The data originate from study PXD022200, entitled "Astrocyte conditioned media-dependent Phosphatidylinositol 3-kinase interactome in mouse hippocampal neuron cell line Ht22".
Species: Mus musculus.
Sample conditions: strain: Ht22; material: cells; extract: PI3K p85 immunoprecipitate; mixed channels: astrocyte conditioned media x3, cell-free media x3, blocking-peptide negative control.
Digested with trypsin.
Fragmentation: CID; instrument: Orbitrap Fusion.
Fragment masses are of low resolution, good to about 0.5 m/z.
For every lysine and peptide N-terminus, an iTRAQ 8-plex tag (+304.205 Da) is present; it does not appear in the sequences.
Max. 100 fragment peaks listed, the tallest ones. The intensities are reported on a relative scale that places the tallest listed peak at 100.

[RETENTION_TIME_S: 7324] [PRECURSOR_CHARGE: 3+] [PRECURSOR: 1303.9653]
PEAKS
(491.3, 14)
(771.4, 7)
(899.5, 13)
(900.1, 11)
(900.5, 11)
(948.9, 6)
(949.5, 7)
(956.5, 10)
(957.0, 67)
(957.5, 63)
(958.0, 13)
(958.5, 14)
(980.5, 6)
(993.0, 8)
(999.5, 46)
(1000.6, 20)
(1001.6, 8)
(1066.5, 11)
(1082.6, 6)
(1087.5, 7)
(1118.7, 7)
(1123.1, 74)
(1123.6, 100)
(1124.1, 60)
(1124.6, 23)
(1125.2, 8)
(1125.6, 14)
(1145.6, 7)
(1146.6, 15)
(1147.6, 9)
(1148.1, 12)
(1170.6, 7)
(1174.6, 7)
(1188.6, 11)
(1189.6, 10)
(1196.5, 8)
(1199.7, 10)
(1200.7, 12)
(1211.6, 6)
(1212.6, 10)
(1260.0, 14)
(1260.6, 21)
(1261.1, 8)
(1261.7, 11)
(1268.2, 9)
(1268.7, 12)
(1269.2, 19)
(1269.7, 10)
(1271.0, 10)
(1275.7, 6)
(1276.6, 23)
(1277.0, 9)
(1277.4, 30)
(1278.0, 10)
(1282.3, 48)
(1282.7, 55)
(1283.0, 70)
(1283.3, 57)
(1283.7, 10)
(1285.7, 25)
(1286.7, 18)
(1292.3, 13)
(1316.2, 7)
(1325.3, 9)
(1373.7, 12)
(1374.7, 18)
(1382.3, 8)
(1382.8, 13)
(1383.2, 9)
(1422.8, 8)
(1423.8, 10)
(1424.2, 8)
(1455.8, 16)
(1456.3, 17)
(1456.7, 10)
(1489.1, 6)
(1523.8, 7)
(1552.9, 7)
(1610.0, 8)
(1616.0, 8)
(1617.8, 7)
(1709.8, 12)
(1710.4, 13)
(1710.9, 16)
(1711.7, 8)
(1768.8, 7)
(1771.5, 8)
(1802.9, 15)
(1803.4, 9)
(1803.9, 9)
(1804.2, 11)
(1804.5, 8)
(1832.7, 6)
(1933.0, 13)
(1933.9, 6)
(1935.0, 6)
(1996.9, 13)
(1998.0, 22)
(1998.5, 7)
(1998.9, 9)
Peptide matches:
- ADNNFNKEQ(deam)QN(deam)AFYEILNM(ox)PNLNEEQR (very low)
- ADNNFNKEQQ(deam)N(deam)AFYEILNM(ox)PNLNEEQR (very low)
- ADNNFNKEQQN(deam)AFYEILNM(ox)PNLNEEQR via the M+1 peak (very low)
- ADNNFNKEQ(deam)Q(deam)NAFYEILNM(ox)PNLNEEQR (very low)
Protein's organism: Staphylococcus aureus | Precursor neutral mass: 3908.874 Da
Fragment assignments (top candidate): 957.5 b11^2; 999.5 y8; 1260.6 y10; 1000.6 y8 M+1; 1269.2 b16^2; 1456.3 b19^2; 1146.6 y9; 491.3 b2; 1710.4 y25^2; 1996.9 y16; 1382.8 b18^2; 1148.1 b14^2; 1373.7 y11; 1066.5 b13^2; 900.1 b10^2; 1212.6 b15^2; 1147.6 y9 M+1; 1616.0 y13; 993.0 b12^2; 1552.9 b21-H2O^2; 1523.8 b8-H2O; 980.5 b6